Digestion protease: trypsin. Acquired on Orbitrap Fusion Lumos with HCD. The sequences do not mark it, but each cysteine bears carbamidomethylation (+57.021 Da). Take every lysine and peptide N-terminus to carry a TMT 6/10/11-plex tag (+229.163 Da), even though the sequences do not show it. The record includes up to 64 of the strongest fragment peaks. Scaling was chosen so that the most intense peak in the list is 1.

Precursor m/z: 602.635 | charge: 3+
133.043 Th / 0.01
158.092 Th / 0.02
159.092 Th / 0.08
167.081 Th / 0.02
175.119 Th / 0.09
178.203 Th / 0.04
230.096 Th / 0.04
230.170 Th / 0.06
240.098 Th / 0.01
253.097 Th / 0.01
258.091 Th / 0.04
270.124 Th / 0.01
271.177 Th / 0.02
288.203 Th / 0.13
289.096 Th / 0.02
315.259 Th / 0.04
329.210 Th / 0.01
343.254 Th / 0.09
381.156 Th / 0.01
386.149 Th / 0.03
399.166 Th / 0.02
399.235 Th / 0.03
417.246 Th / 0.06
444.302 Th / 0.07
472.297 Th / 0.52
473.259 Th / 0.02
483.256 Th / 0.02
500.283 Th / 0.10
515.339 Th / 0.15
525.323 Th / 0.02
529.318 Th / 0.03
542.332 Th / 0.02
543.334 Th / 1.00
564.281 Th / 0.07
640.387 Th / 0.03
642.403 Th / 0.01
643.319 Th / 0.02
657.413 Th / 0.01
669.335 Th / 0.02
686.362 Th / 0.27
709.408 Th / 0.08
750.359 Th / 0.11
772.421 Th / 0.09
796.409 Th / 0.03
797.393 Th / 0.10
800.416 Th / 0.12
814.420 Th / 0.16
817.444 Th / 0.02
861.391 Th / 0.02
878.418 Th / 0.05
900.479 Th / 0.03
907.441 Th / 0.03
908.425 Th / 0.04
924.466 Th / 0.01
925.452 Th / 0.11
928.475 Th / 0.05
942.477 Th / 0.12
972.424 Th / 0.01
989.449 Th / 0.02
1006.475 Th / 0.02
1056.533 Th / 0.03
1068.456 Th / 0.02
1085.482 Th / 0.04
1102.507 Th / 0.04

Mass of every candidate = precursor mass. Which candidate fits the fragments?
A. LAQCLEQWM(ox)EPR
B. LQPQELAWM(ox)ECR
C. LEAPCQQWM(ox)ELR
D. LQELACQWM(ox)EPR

Option C, LEAPCQQWM(ox)ELR. A count of matched b and y ions gives 2 for A, 2 for B, 14 for C and 2 for D.

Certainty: secure, 99%
Assigned peaks:
ion	m/z
imm(C(cam))	133.043
y1-17	158.092
imm(W)	159.092
y1	175.119
int PC-28	230.096
intact tag	230.170
int PC	258.091
y2-17	271.177
y2	288.203
int CQ	289.096
a1	315.259
b1	343.254
int PCQ	386.149
y3-18	399.235
y3	417.246
a2	444.302
b2	472.297
y4-64	500.283
a3	515.339
b3-18	525.323
b3	543.334
y4	564.281
b4	640.387
y5-64	686.362
y5	750.359
a5	772.421
b5	800.416
y6-64	814.420
y6-17	861.391
y6	878.418
a6	900.479
b6	928.475
y7-64	942.477
y7-17	989.449
y7	1006.475
b7	1056.533
y8-64	1102.507